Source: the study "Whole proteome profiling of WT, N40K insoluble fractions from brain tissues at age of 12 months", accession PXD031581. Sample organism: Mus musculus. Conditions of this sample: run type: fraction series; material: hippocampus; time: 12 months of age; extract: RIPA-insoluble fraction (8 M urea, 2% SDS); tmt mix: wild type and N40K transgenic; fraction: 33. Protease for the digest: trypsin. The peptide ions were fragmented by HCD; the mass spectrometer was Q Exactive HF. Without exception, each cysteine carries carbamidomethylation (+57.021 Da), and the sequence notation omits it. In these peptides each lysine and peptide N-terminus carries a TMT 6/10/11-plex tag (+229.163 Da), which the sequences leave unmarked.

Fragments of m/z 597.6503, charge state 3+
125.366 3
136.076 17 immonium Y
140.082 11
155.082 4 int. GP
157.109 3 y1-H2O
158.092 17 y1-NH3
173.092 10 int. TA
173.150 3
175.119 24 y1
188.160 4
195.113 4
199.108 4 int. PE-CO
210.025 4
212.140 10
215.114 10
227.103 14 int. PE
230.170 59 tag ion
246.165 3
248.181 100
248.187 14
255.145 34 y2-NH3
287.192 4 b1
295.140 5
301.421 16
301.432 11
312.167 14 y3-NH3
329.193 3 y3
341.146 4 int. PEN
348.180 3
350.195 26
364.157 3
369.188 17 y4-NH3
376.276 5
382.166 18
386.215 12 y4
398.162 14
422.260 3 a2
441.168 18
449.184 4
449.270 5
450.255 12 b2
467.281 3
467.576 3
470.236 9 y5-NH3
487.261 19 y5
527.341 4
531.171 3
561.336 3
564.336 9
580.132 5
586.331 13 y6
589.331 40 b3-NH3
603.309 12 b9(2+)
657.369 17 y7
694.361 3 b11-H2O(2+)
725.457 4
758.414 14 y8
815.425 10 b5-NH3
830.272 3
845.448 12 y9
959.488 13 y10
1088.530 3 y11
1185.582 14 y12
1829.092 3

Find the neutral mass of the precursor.
Neutral mass: 1789.929 Da; formula: (m/z − 1.00728) × 3.

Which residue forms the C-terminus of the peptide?
The residue is arginine (R).

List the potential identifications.
GYRPENSTAVTGGPR (prob. 99%)

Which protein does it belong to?
Activating signal cointegrator 1 complex subunit 2 (Ascc2, Q91WR3), residues 693 to 707.

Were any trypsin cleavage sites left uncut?
Zero.

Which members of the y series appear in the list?
y1, y3, y4, y5, y6, y7, y8, y9, y10, y11 and y12.

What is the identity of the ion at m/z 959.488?
Assignment for m/z 959.488: y10, i.e. the last 10 residues (NSTAVTGGPR), charge 1+.